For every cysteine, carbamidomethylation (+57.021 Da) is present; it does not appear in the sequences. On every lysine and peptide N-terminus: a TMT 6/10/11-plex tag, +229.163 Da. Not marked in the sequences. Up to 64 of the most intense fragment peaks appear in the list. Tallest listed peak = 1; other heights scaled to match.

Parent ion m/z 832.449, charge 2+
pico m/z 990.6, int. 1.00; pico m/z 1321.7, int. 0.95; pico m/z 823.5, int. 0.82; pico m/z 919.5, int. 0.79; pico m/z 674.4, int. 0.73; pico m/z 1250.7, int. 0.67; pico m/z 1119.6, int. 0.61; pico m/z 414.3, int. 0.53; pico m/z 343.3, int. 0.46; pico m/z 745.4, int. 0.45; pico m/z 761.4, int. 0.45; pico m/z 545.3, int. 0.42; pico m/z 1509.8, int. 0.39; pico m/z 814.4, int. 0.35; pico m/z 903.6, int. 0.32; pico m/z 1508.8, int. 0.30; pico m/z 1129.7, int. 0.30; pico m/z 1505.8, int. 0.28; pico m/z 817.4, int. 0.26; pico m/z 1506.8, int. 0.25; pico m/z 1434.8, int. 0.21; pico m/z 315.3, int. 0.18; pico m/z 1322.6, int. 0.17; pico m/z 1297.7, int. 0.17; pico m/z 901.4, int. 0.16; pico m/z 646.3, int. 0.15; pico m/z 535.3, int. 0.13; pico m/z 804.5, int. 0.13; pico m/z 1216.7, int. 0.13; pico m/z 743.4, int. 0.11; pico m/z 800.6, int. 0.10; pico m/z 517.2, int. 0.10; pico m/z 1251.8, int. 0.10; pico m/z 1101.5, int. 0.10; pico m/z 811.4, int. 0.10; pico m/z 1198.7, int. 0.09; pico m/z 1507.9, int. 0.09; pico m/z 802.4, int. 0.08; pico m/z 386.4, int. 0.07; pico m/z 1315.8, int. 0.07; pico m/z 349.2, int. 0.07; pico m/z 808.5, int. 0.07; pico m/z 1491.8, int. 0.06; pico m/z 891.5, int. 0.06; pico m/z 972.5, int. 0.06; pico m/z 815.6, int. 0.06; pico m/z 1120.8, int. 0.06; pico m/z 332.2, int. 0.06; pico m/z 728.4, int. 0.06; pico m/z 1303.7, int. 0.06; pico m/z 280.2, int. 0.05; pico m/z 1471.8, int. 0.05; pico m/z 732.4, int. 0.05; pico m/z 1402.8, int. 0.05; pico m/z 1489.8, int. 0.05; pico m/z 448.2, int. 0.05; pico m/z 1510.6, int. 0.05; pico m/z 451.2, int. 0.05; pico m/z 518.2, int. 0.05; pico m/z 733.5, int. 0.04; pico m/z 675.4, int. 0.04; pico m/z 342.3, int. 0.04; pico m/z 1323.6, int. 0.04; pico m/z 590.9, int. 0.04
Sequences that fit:
  LAMESASPISVSSR [0.99]
PTMs: only the fixed ones | Share of listed intensity explained: 81% | Cleavages seen: 11 of 13 | Protein: PH domain-containing protein (PAPYR_4931, A0ABQ8UIS6) | Taxon: Paratrimastix pyriformis | Measured neutral mass: 1662.883 Da
Peak identities:
315.3 → a1
332.2 → y3-17
343.3 → b1
349.2 → y3
386.4 → a2
414.3 → b2
448.2 → y4
517.2 → y5-18 or a3
535.3 → y5
545.3 → b3
646.3 → a4
674.4 → b4
675.4 → b4 M+1
728.4 → y7-17
743.4 → b5-18
745.4 → y7
761.4 → b5
804.5 → a6
814.4 → b6-18
815.6 → b6-18 M+1
823.5 → precursor-18(2+)
891.5 → a7
901.4 → b7-18
903.6 → y9
919.5 → b7
972.5 → y10-18
990.6 → y10
1119.6 → y11
1120.8 → y11 M+1
1129.7 → b9
1198.7 → b10-18
1216.7 → b10
1250.7 → y12
1251.8 → y12 M+1
1297.7 → b11-18
1303.7 → y13-18
1315.8 → b11
1321.7 → y13
1322.6 → y13 M+1
1402.8 → b12
1471.8 → b13-18
1489.8 → b13

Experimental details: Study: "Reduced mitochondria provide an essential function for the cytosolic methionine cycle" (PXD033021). Taxonomy: Paratrimastix pyriformis. Recorded for this sample: material: cells; tmt channels: differential centrifugation subcellular fractions (LOPIT). Enzymatic digestion was performed using trypsin. Instrument and fragmentation method: Orbitrap Fusion, CID. Low-resolution MS/MS; allow 0.5 m/z on fragment masses.